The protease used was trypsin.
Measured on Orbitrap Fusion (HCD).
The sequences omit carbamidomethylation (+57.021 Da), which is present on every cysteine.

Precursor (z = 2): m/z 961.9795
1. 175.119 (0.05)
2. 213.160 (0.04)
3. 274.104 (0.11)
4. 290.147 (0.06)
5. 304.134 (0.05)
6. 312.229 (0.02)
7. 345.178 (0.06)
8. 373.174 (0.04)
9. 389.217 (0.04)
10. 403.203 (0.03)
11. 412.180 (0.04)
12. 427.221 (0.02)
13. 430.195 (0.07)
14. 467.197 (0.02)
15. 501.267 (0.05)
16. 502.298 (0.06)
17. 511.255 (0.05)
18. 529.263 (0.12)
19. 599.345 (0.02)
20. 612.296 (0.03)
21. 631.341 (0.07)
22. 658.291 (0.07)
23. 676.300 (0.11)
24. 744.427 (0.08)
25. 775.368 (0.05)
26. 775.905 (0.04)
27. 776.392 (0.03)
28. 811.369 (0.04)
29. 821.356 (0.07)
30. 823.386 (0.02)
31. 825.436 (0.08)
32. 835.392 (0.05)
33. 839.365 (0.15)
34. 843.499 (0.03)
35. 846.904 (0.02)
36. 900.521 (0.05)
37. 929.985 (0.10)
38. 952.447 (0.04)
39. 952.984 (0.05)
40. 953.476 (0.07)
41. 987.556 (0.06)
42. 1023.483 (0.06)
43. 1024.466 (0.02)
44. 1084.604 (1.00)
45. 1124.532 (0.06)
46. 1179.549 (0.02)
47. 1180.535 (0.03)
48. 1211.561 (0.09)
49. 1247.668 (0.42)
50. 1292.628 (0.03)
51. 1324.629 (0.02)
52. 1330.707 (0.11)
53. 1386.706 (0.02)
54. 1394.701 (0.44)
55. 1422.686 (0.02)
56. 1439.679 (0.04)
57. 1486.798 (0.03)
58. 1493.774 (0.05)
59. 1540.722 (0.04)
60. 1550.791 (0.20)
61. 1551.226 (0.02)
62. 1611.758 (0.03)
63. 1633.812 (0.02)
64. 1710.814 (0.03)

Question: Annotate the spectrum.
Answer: y1 at 175.119; int VI at 213.160; b3 at 274.104; y2 at 290.147; int GVM[+15.9949] at 304.134; a4 at 345.178; b4 at 373.174; y3 at 389.217; int VGVM[+15.9949] at 403.203; b5-H2O at 412.180; b5 at 430.195; int GVM[+15.9949]Y at 467.197; a6 at 501.267; y4 at 502.298; b6-H2O at 511.255; b6 at 529.263; y5 at 631.341; b7-H2O at 658.291; b7 at 676.300; y6 at 744.427; b8-CH4SO at 775.368; y14 2+ at 775.905; a8 at 811.369; b8-H2O at 821.356; y15 2+ at 825.436; b8 at 839.365; y7 at 843.499; y8 at 900.521; prec-CH4SO 2+ at 929.985; prec-H2O 2+ at 952.984; prec-NH3 2+ at 953.476; y9 at 987.556; y10 at 1084.604; b12 at 1179.549; y11 at 1247.668; b13 at 1292.628; y12-CH4SO at 1330.707; y12 at 1394.701; y14-CH4SO at 1486.798; y13 at 1493.774; y14 at 1550.791; b16 at 1633.812

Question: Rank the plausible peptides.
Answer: TGDVGVM[+15.9949]YPSGVIELVDR
Confidence in the match: firm

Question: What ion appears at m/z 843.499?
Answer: That's y7 at m/z 843.499, in other words the last 7 residues (VIELVDR), charge 1+.